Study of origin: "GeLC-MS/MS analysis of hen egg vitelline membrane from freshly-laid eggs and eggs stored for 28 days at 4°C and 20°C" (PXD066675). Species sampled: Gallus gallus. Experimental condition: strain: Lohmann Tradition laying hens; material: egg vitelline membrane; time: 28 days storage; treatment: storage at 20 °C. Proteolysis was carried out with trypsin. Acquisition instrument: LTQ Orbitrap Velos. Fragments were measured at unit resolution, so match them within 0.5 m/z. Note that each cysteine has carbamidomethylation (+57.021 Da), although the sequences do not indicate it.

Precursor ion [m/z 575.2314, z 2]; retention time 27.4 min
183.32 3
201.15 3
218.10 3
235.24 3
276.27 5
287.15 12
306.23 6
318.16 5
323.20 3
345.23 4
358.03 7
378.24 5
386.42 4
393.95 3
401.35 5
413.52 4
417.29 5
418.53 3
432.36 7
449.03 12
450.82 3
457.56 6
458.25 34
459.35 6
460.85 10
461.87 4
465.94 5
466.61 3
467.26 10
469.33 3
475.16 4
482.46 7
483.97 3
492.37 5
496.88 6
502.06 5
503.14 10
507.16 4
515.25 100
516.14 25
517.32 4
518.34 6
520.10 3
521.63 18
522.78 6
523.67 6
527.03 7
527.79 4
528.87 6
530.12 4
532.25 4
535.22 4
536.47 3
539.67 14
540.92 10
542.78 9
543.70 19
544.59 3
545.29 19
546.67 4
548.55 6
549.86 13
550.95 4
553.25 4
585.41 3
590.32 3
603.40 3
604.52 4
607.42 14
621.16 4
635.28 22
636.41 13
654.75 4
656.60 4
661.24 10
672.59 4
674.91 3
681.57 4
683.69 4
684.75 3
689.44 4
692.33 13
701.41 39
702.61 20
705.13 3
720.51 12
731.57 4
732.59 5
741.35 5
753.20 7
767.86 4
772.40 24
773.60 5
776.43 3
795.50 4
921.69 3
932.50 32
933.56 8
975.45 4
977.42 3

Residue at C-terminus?
Arginine, symbol R.

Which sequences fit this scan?
GCCAWGGPER [very high]

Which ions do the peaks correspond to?
218.10 b2 | 287.15 y2-NH3 | 401.35 y3 | 449.03 b4 | 458.25 y4 | 459.35 y4+i | 515.25 y5 | 516.14 y5+i | 635.28 b5 | 692.33 b6 | 701.41 y6 | 772.40 y7 | 773.60 y7+i | 932.50 y8 | 933.56 y8+i | 975.45 b9

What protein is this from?
Extracellular matrix protein 1 (A0A8V1ADW6), residues 428 to 437.